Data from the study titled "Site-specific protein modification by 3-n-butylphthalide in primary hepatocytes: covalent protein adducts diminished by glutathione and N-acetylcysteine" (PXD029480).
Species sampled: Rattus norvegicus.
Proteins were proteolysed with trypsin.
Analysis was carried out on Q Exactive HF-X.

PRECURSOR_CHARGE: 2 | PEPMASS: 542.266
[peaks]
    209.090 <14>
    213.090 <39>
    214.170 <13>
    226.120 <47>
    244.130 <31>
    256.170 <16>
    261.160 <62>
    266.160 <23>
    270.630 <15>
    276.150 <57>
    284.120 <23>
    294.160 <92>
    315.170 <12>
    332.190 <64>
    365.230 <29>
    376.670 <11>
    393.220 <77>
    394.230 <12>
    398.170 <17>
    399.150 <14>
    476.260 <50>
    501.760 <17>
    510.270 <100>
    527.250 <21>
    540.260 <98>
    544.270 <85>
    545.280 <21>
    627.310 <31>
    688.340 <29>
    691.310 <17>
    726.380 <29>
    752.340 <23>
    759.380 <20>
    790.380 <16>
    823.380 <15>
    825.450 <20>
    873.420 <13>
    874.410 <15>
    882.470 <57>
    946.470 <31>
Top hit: HGVVM[Oxidation]PDANK
Estimated probability: 0.99
Modifications: oxidation on M5
Molecular formula: C45H74N14O15S
Theoretical neutral mass: 1082.5179 Da
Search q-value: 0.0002
Taxon: Rattus norvegicus
Precursor neutral mass: 1082.517 Da
Order not fixed by the main ion series: G2-V3, P6-D7, N9-K10
What each peak is: y2 261.16, y3 332.19, y5 544.27, y6 691.31, y7 790.38, y9 946.47, b3 294.16, b4 393.22, b5 540.26, b5(2+) 270.63, b7 752.34, b7(2+) 376.67, b8 823.38, y2-17 244.13, y3-17 315.17, y5-17 527.25, y6-64 627.31, y7-64 726.38, y8-64 825.45, y9-64 882.47, b3-18 276.15, b5-64 476.26, b7-64 688.34, b8-64 759.38, b9-64 873.42, a3 266.16, a4 365.23, prec-64(2+) 510.27, internal-PDAN 398.17